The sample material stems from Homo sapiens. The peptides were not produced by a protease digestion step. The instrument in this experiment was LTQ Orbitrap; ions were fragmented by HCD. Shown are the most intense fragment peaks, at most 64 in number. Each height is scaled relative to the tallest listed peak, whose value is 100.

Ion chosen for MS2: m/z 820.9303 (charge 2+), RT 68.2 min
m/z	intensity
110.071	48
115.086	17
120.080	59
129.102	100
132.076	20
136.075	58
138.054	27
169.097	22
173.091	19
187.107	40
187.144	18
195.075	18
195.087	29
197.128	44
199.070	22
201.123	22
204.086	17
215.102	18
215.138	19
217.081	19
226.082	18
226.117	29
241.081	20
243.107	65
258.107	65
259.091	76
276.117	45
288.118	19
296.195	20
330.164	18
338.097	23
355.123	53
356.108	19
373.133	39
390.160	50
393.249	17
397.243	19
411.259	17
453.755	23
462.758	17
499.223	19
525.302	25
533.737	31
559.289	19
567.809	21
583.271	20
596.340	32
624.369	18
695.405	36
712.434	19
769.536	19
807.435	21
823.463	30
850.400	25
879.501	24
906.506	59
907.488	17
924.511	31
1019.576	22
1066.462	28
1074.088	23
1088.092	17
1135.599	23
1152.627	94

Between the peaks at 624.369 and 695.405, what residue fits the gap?
The match is alanine (A): gap 71.036, residue mass 71.037.

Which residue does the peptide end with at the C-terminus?
Glutamate (E)

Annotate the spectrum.
197.128 [b2] | 258.107 [y2-H2O] | 259.091 [y2-NH3] | 276.117 [y2] | 296.195 [b3] | 330.164 [internal TID] | 373.133 [y3-NH3] | 390.160 [y3] | 397.243 [b4] | 411.259 [internal PVTL] | 525.302 [internal PVTLN] | 596.340 [internal PVTLNA] | 624.369 [b6] | 695.405 [b7] | 823.463 [b8] | 906.506 [b9-H2O] | 907.488 [b9-NH3] | 924.511 [b9] | 1019.576 [b10-H2O] | 1135.599 [b11-NH3] | 1152.627 [b11]

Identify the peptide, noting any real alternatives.
VPVTLNAQTIDVNQE (confidence 0.99)

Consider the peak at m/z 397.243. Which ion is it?
m/z 397.243 is labelled b4, which refers to the first 4 residues (VPVT), charge 1+.

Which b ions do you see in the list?
b2, b3, b4, b6, b7, b8, b9 and b11.

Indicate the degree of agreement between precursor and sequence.
The m/z should be 820.9281 in theory, so the error is +2.6 ppm.

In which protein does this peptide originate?
Complement C5 (C5, P01031), residues 386 to 400.